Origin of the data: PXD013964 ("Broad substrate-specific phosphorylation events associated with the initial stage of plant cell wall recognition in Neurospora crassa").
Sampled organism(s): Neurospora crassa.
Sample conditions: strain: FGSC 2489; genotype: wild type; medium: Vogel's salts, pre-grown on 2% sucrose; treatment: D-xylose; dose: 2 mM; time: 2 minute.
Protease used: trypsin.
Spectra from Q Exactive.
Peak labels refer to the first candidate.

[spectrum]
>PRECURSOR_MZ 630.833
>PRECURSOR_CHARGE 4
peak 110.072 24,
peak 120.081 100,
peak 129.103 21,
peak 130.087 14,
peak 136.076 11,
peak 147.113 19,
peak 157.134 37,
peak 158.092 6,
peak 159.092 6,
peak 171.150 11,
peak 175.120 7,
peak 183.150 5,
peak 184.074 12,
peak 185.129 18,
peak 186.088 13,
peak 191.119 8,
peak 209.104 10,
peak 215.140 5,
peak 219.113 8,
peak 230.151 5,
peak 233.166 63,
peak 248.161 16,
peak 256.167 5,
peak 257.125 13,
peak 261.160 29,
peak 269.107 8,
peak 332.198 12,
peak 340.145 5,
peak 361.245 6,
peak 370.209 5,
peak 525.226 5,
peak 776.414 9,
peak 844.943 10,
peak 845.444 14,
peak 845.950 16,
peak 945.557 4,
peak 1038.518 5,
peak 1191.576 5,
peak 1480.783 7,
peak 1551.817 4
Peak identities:
| m/z | ion |
|---|---|
| 147.113 | y1 |
| 248.161 | y2 |
| 361.245 | y3 |
| 945.557 | y7 |
| 1480.783 | y12 |
| 1551.817 | y13 |
| 776.414 | y13++ |
| 844.943 | y14++ |
| 1038.518 | y18++ |
| 261.160 | b2 |
| 332.198 | b3 |
| 129.103 | y1-H2O |
| 130.087 | y1-NH3 |
| 230.151 | y2-H2O |
| 233.166 | a2 |
| 157.134 | AI-CO internal |
| 158.092 | AN-CO internal |
| 185.129 | AI internal |
| 186.088 | AN internal |
| 191.119 | FA-CO internal |
| 209.104 | HA internal |
| 215.140 | LT internal |
| 219.113 | FA internal |
| 256.167 | AIA internal |
| 257.125 | ANA internal |
| 269.107 | MH internal |
| 340.145 | AMH internal |
| 370.209 | AIAN internal |
| 110.072 | H immonium |
| 120.081 | F immonium |
| 136.076 | Y immonium |
| 159.092 | W immonium |
| 845.444 | y14++ 13C |
| 845.950 | y14++ 13C2 |
ID: LFAIANAMHAGYTVDRIWELTK
Match probability: 90%
Not ruled out: -
PTMs: none | Calculated mass: 2519.2995 Da | Explained intensity: 92% | Cleavages seen: 10 of 21 | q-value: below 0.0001 | Neutral mass: 2519.303 Da | Residues the ladder does not order: L1-F2, A5-M8, G11-D15, R16-E19